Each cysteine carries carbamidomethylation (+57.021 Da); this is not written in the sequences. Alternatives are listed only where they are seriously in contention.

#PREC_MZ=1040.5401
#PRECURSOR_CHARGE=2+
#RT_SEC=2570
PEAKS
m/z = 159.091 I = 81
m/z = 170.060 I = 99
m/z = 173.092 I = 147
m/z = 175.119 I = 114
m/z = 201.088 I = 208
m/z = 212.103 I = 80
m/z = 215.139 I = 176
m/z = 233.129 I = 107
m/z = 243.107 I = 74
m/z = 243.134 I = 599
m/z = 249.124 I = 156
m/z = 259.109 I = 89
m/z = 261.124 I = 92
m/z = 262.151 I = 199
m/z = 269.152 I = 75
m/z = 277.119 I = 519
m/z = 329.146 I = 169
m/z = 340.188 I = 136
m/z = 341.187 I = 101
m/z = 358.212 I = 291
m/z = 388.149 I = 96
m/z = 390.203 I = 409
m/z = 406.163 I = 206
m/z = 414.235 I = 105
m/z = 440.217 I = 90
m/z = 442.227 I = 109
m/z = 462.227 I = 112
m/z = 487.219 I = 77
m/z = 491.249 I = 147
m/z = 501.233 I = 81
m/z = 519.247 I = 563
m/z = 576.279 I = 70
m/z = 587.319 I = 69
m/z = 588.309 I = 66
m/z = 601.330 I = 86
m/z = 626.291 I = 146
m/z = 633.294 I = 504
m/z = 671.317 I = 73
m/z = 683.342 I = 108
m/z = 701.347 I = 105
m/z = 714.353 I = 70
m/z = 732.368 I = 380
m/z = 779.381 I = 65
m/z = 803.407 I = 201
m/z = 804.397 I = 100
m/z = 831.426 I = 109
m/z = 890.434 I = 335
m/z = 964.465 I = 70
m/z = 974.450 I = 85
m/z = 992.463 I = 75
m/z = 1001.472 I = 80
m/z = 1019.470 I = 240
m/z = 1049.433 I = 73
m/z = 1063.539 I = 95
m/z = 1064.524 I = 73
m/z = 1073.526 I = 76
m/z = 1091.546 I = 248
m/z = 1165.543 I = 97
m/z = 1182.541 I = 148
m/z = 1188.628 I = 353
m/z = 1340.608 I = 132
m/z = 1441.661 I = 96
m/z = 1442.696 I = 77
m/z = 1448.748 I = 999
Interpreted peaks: [(358.212, "y3 +PNK"), (601.330, "y6 +SGV"), (1188.628, "y11"), (1448.748, "y13 +PY"), (243.134, "b2 +IE"), (390.203, "b3 +F"), (519.247, "b4 +E"), (501.233, "b4-H2O"), (215.139, "a2"), (491.249, "a4"), (340.188, "int(EIP)"), (388.149, "int(EFE-H2O)"), (406.163, "int(EFE)"), (487.219, "int(PYPE)"), (588.309, "int(PELTF)")]
Likeliest peptide: IEFEIPYPELTFSGVPNK [90%]
Error: +4.4 ppm; Explained intensity: 39%; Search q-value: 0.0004

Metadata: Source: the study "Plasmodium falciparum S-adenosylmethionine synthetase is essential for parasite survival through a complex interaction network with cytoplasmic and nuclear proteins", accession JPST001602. Experimental condition: organism: Plasmodium falciparum; strain: NF54; extract: streptavidin pull-down of biotinylated proteins; method: nanoLC-MS/MS Orbitrap Exploris 480 DDA positive mode. The digest was prepared with trypsin. MS2 fragmentation method: HCD.